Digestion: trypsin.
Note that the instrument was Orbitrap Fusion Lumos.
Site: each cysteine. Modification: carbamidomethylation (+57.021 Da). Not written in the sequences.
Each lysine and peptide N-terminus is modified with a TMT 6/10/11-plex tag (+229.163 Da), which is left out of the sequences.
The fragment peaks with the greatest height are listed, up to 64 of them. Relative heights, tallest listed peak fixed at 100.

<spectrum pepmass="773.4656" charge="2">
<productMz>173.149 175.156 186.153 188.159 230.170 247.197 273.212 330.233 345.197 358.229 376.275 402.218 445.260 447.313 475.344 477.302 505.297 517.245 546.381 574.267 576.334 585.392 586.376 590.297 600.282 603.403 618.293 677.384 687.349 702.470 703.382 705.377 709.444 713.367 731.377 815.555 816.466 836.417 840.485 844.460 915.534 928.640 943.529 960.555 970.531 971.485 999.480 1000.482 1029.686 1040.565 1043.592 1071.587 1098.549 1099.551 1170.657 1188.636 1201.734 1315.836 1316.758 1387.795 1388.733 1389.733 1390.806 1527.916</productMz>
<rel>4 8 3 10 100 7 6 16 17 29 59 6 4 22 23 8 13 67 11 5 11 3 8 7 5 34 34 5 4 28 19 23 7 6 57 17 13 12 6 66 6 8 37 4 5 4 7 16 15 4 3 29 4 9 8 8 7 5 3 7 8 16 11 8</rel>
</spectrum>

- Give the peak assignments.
  whole tag at 230.170; b3 at 517.245; b6 at 844.460; y1 at 376.275; b5 at 731.377; b7 at 943.529; b4 at 618.293; y3 at 603.403; b8 at 1071.587; y4 at 702.470; y2 at 475.344; a5 at 703.382; b1 at 345.197; y5 at 815.555; y7 at 1029.686; a6 at 816.466; y3-NH3 at 586.376; y6 at 928.640; b9 at 1170.657; a4 at 590.297; y9 at 1201.734; a7 at 915.534; b2 at 402.218; b5-H2O at 713.367; b4-H2O at 600.282; a8 at 1043.592; y3-H2O at 585.392

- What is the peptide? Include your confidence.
  - DGDTLLVQVK (99%)

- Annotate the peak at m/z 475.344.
  The peak at m/z 475.344 is the ion y2, which here means the last 2 residues (VK), charge 1+.

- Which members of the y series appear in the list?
  y1, y2, y3, y4, y5, y6, y7 and y9.

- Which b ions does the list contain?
  b1, b2, b3, b4, b5, b6, b7, b8 and b9.

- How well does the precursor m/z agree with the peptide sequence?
  The calculated m/z is 773.4663, so the error is -0.8 ppm.